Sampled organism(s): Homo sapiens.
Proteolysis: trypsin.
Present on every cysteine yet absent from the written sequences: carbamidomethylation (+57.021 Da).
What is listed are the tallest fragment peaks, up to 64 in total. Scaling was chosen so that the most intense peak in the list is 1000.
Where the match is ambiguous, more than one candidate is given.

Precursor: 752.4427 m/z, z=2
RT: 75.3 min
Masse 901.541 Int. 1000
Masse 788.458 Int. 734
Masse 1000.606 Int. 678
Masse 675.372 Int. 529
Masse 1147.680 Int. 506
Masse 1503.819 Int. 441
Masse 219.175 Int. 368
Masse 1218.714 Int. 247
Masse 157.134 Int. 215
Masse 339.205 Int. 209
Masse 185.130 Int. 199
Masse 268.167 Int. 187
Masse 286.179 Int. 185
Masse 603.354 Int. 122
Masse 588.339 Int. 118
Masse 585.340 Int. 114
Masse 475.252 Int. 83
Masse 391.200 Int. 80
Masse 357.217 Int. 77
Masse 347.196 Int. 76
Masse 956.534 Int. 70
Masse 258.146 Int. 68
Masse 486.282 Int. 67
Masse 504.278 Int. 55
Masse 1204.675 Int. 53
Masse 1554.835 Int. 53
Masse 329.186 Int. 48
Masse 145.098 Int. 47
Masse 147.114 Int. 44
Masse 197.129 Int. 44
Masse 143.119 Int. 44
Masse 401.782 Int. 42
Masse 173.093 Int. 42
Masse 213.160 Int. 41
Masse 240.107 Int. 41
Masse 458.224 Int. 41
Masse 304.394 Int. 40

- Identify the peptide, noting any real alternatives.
  ALTAFVLISLQEAK
Est. probability: 0.99

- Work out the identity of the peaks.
  147.114: y(1)
347.196: y(3)
475.252: y(4)
588.339: y(5)
675.372: y(6)
788.458: y(7)
901.541: y(8)
1000.606: y(9)
1147.680: y(10)
1218.714: y(11)
185.130: b(2)
286.179: b(3)
357.217: b(4)
504.278: b(5)
603.354: b(6)
329.186: y(3)-18
458.224: y(4)-17
268.167: b(3)-18
339.205: b(4)-18
486.282: b(5)-18
585.340: b(6)-18
157.134: a(2)
145.098: internal-TA-28
173.093: internal-TA
213.160: internal-VL